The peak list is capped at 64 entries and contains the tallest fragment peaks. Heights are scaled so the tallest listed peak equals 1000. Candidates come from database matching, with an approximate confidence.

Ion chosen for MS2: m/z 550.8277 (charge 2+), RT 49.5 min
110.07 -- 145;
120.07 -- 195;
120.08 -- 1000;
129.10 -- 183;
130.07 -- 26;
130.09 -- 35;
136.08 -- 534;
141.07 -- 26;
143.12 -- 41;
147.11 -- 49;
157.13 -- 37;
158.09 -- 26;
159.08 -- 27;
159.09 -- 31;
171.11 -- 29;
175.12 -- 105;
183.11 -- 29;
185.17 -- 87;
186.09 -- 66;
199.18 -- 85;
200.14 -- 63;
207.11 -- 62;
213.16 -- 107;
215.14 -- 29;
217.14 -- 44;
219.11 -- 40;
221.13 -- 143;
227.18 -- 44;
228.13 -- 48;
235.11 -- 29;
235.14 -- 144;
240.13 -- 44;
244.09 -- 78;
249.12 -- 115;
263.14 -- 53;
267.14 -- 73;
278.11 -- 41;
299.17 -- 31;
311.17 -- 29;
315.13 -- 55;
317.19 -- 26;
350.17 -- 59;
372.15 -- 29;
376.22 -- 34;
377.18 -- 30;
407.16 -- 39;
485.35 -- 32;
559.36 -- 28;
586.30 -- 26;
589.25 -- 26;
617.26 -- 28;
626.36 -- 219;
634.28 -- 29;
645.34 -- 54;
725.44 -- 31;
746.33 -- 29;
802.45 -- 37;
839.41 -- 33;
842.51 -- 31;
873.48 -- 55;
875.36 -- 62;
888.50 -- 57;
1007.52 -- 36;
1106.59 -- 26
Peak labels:
136.08 → Imm-Y
626.36 → y6
213.16 → b2
175.12 → y1
185.17 → a2
888.50 → y8
376.22 → b3
725.44 → y7
158.09 → y1-NH3
Sequences that fit:
  VLYVPLSPGR: 90%
Modified residues: none | Elemental formula: C52H85N13O13 | Precursor error: +1.7 ppm | Cleavages seen: 4 of 9 | Protein: phosphoribosylformylglycinamidine synthase (PFAS, A0A5F9D1V0) | Species: Oryctolagus cuniculus | Measured neutral mass: 1099.641 Da | Residues the ladder does not order: V1-L2, P5-G9

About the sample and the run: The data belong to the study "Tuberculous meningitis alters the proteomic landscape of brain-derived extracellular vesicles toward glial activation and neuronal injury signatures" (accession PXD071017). The sample originates from Oryctolagus cuniculus. Recorded for this sample: material: brain-derived extracellular vesicles. Cleaved with trypsin. Instrument = Orbitrap Exploris 240.